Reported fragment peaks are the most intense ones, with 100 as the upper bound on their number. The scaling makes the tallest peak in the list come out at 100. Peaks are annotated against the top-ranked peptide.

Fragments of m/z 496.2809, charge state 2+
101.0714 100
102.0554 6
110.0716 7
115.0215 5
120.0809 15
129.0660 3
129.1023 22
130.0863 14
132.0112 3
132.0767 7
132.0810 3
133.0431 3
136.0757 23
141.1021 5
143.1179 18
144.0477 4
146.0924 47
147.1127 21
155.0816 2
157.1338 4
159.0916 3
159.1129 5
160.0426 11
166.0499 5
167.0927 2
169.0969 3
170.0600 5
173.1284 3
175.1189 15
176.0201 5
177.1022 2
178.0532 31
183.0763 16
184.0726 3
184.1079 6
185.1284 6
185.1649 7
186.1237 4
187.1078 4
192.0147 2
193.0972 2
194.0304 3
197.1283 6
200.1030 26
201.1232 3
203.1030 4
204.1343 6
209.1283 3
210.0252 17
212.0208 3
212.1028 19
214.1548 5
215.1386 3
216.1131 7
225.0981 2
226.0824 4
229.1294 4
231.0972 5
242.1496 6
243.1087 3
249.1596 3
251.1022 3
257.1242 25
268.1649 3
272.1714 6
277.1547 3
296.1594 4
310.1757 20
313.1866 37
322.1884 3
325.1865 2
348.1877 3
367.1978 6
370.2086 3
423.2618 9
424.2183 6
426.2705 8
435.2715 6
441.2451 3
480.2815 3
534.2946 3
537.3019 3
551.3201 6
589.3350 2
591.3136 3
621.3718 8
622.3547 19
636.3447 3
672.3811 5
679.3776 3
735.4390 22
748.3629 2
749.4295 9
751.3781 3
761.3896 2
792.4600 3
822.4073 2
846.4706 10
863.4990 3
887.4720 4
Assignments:
147.1127,y1 +K
310.1757,y2 +Y
423.2618,y3 +L
551.3201,y4 +Q
622.3547,y5 +A
735.4390,y6 +L
863.4990,y7 +Q
129.0660,b1 +(+57.02)-A
257.1242,b2 +Q
370.2086,b3 +L
441.2451,b4 +A
129.1023,y1-H2O
130.0863,y1-NH3
534.2946,y4-NH3
846.4706,y7-NH3
424.2183,b4-NH3
101.0714,a1
229.1294,a2
313.1866,internal QLA
426.2705,internal LAQL
136.0757,immonium Y
Call: (+57.02)-AQLAQLYK (probable)
Elemental formula: C45H74N12O13 | Calculated mass: 990.5498 Da | Error: -2.6 ppm | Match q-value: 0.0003 | Neutral mass: 990.547 Da

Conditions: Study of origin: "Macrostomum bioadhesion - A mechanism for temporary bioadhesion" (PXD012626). The sample was taken from Macrostomum lignano. Experimental condition: strain: DV1; material: adhesive footprints. The proteins were cleaved with trypsin. Fragmentation: HCD; instrument: Q Exactive.